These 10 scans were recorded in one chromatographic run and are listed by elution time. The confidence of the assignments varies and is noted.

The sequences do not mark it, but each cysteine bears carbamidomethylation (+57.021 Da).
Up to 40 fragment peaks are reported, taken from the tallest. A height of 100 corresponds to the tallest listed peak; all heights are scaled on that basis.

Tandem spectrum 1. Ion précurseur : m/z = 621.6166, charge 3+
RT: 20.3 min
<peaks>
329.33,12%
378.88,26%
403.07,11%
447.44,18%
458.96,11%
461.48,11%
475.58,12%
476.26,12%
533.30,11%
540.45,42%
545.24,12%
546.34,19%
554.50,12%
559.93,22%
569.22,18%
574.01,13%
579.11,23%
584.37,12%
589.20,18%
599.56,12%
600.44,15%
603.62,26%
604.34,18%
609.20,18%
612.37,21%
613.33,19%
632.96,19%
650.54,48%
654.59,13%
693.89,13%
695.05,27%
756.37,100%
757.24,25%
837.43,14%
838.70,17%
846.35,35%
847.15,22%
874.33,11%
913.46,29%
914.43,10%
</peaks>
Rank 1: GEP(+15.99)GVRGEDGHP(+15.99)GQEGPR 40%; alternatively another sequence or form 60%
Neutral mass: 1861.828 Da
Assigned peaks:
ion	m/z
y3	329.33
y7	756.37
y7(2+)	378.88
y8(2+)	447.44
y10(2+)	533.30
y16(3+)	559.93
b6	612.37
b9	913.46
b11(2+)	554.50
y7 13C	757.24
b9 13C	914.43

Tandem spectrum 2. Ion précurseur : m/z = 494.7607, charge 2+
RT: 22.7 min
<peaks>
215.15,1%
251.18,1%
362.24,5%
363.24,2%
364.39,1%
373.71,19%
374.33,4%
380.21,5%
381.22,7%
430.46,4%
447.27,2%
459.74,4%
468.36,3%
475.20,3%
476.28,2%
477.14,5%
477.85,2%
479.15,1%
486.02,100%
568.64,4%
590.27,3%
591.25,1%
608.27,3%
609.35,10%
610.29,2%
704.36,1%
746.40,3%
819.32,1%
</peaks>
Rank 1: ELHLDNNK(+6.02) 99%
Modifications: a heavy SILAC label on K8; Matched intensity: 84%; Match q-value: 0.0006; Neutral mass: 987.507 Da
Assigned peaks:
ion	m/z
y3	381.22
y5	609.35
y6	746.40
y6(2+)	373.71
y7(2+)	430.46
b3	380.21
b5	608.27
b3-H2O	362.24
b4-H2O	475.20
b5-H2O	590.27
b6-H2O	704.36
a2	215.15
parent-H2O(2+)	486.02
y5 13C	610.29

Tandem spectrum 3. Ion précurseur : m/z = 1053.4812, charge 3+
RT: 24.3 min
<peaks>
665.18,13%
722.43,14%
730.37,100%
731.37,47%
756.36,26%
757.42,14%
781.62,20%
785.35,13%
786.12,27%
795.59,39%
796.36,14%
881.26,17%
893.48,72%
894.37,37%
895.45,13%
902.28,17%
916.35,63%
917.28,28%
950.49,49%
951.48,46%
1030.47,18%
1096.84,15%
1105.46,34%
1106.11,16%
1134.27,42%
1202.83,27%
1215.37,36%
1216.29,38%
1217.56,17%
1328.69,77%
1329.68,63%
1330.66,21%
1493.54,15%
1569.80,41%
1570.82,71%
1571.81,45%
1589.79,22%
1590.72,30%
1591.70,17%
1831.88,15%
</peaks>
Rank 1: GGP(+15.99)GERGEHGPP(+15.99)GPAGFP(+15.99)GAP(+15.99)GQNGEP(+15.99)GAKGER 35%; alternatively another sequence or form 65%
Neutral mass: 3157.422 Da
Assigned peaks:
ion	m/z
y7	730.37
y13	1328.69
y13(2+)	665.18
y16	1569.80
y16(2+)	785.35
y23(2+)	1105.46
b8	756.36
b9	893.48
b10	950.49
b13	1217.56
b17	1589.79
b17(2+)	795.59
b26(2+)	1215.37
b20(2+) or y9	916.35
y10 or b11-NH3	1030.47
y7 13C	731.37
b8 13C	757.42
b9 13C	894.37
y13 13C	1329.68

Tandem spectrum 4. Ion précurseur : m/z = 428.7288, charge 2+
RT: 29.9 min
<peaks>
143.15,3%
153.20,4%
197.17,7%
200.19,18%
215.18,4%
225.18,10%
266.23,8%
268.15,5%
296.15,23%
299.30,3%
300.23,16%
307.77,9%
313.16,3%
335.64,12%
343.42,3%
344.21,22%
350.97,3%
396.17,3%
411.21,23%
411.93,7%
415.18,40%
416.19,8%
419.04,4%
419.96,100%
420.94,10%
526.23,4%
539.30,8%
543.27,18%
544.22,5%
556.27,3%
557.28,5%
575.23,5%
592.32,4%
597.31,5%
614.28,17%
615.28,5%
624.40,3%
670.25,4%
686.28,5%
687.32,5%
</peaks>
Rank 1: EIAQDFK(+6.02) 99%
Modifications: a heavy SILAC label on K7; Matched intensity: 66%; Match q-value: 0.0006; Neutral mass: 855.443 Da
Assigned peaks:
ion	m/z
y1	153.20
y2	300.23
y3	415.18
y4	543.27
y5	614.28
y5(2+)	307.77
b5	557.28
y4-NH3	526.23
y5-NH3	597.31
b2-H2O	225.18
b3-H2O	296.15
b5-H2O	539.30
b6-H2O	686.28
b6-NH3	687.32
a2	215.18
parent-H2O(2+)	419.96
y3 13C	416.19
y4 13C	544.22
y5 13C	615.28

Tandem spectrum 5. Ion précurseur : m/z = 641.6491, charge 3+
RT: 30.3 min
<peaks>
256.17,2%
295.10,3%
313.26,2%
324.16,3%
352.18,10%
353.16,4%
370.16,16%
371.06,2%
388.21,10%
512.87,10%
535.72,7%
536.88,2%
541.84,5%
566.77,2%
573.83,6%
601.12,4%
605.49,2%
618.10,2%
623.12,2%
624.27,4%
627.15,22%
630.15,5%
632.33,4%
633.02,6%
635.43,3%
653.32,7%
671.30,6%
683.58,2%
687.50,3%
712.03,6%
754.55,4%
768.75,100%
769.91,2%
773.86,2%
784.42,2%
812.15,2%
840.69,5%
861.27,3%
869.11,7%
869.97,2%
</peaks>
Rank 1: GEGGSP(+15.99)GLP(+15.99)GIAGPRGGP(+15.99)GER 70%; alternatively another sequence or form 30%
Neutral mass: 1921.925 Da
Assigned peaks:
ion	m/z
y13(2+)	627.15
y14(2+)	683.58
y15(2+)	712.03
y16(2+)	768.75
y16(3+)	512.87
y19(2+)	869.11
b5	388.21
b8	671.30
b9	784.42
b5-H2O	370.16
b8-H2O	653.32
b5-H2O 13C	371.06

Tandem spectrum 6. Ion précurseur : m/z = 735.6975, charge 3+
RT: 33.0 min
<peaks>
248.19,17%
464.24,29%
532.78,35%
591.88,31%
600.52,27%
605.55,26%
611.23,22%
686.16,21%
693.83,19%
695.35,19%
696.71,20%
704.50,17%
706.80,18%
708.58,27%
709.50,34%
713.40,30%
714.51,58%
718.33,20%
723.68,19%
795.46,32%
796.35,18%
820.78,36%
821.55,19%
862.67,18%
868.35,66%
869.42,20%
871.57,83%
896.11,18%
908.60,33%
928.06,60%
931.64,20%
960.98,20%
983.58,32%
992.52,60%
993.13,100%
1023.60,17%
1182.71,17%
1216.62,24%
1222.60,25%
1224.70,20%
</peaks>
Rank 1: SK(+6.02)ELTTEIDSNIEQM(+15.99)SSHK(+6.02) 90%; alternatively SK(+6.02)ELTTEIDSNIEQMSSH(+15.99)K(+6.02) 5%
The fragments leave the site open.
Modifications: a heavy SILAC label on K2, oxidation on M15 and a heavy SILAC label on K19; Matched intensity: 47%; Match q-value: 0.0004; From protein: Keratin, type I cytoskeletal 10 (Krt10, P02535); Location: 342-360; Taxon: Mus musculus; Neutral mass: 2204.071 Da
Assigned peaks under the best match:
ion	m/z
y5	611.23
y7	868.35
y10(2+)	591.88
y14(2+)	820.78
y16(2+)	928.06
y17(2+)	992.52
y18(3+)	706.80
b7	795.46
b8	908.60
b9	1023.60
b11	1224.70
y17-H2O(2+)	983.58
y4 or b4	464.24
y15(2+) or b15(2+)	871.57
b7 13C	796.35
y7 13C	869.42

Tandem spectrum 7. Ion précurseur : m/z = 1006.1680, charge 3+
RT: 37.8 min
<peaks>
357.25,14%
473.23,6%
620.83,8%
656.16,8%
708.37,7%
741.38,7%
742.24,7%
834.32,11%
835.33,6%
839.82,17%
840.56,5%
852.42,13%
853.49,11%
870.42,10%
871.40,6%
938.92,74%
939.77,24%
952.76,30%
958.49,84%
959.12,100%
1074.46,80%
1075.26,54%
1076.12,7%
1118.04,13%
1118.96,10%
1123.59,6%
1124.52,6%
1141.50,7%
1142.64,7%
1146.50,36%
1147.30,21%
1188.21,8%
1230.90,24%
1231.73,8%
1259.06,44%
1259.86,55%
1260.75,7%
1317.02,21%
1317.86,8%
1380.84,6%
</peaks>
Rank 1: GSP(+15.99)GADGPAGSP(+15.99)GTP(+15.99)GPQGIAGQRGVVGLP(+15.99)GQR 35%; alternatively another sequence or form 65%
Neutral mass: 3015.482 Da
Assigned peaks:
ion	m/z
y4	473.23
y19(2+)	938.92
y22(2+)	1074.46
y23(2+)	1118.04
y24(2+)	1146.50
y27(2+)	1259.06
y27(3+)	839.82
y31(3+)	958.49
b11	870.42
b14	1141.50
b9-H2O	708.37
b11-H2O	852.42
b14-H2O	1123.59
y13(2+) or b16(2+)	656.16
b11 13C	871.40

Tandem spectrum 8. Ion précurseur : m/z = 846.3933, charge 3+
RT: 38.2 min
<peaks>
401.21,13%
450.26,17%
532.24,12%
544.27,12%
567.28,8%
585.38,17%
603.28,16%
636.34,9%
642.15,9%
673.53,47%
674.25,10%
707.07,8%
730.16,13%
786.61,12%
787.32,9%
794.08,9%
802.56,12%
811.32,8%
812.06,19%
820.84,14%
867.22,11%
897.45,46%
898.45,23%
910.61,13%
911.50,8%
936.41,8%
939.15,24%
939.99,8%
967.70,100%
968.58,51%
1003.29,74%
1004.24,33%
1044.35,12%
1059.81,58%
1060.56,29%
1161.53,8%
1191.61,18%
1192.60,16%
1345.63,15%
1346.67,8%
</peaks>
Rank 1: MSSILAGGSCRAPSTYGGM(+15.99)SVTSSR as its M+1 isotope 99%
Modifications: oxidation on M19; Matched intensity: 76%; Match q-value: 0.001; From protein: Keratin, type I cytoskeletal 14 (Krt14, Q61781); Location: 27-51; Taxon: Mus musculus; Neutral mass: 2536.158 Da (M+1 peak)
Assigned peaks:
ion	m/z
y4	450.26
y6	636.34
y9	897.45
y10	1060.56
y11	1161.53
y13	1345.63
y13(2+)	673.53
y16(2+)	867.22
y17(2+)	910.61
y18(2+)	939.15
y19(2+)	967.70
y20(2+)	1003.29
y21(2+)	1059.81
y21(3+)	707.07
y24(3+)	802.56
b5	532.24
b6	603.28
b12	1191.61
b16(2+)	820.84
b21(2+)	1044.35
b4-H2O	401.21
b6-H2O	585.38
b16-H2O(2+)	811.32
a10	936.41
y9 13C	898.45
b12 13C	1192.60
y13 13C	1346.67

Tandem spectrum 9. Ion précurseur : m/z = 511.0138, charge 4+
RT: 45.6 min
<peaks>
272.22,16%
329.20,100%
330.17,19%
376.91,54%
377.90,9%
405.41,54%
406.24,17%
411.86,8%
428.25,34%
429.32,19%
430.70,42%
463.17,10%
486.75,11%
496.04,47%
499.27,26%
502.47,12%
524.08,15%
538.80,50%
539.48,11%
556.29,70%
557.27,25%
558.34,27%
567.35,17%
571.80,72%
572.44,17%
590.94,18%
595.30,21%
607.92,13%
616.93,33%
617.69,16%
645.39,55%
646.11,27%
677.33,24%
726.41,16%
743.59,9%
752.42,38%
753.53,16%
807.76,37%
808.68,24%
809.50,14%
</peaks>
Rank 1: HGNRGEP(+15.99)GPAGSVGPVGAVGPR 70%; alternatively another sequence or form 30%
Neutral mass: 2040.026 Da
Assigned peaks:
ion	m/z
y2	272.22
y3	329.20
y4	428.25
y5	499.27
y6	556.29
y8	752.42
y8(2+)	376.91
y9(2+)	405.41
b12(2+)	567.35
b13(2+)	616.93
b14(2+)	645.39
b14(3+)	430.70
b15(3+)	463.17
b16(2+)	743.59
b16(3+)	496.04
b18(2+)	807.76
b18(3+)	538.80
b19(3+)	571.80
b20(3+)	590.94
b12-H2O(2+)	558.34
b13-H2O(2+)	607.92
y6 13C	557.27
y8 13C	753.53

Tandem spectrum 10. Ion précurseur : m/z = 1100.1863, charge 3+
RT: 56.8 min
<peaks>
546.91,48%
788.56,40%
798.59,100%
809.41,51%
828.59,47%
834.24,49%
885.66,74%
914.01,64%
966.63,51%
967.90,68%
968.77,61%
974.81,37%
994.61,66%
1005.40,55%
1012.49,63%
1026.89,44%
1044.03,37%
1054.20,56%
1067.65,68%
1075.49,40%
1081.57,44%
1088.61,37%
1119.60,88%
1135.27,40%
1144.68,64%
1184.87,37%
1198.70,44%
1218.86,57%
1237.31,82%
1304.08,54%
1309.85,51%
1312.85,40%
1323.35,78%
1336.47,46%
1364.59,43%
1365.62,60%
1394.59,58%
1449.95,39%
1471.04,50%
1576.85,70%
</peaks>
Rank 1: GGGGLGLGSGLSVGGSGFSAGSSQGGMSFGSGGGSGSSVK(+6.02) 60%; alternatively another sequence or form 40%
Neutral mass: 3297.537 Da
Assigned peaks:
ion	m/z
y10	828.59
y11	885.66
y13	1119.60
y16	1364.59
y29(2+)	1237.31
y33(2+)	1394.59
b13	1012.49
b20(2+)	788.56
b24(2+)	967.90
b33(2+)	1336.47
b29-H2O(2+)	1198.70

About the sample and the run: This sample is of Mus musculus origin. Male mice were fed a heavy-lysine SILAC diet for 3-week pulses at different ages (weaning to 7 weeks, with or without a 3-week light chase; 12–15 weeks; 42–45 weeks). The study measured new protein incorporation into cartilage, bone, skin and plasma to follow proteome turnover during skeletal growth and ageing. Recorded for this sample: treatment: pulsed SILAC heavy lysine diet. The proteins were cleaved with trypsin. The method of fragmentation was CID. Fragment tolerance: 0.5 m/z.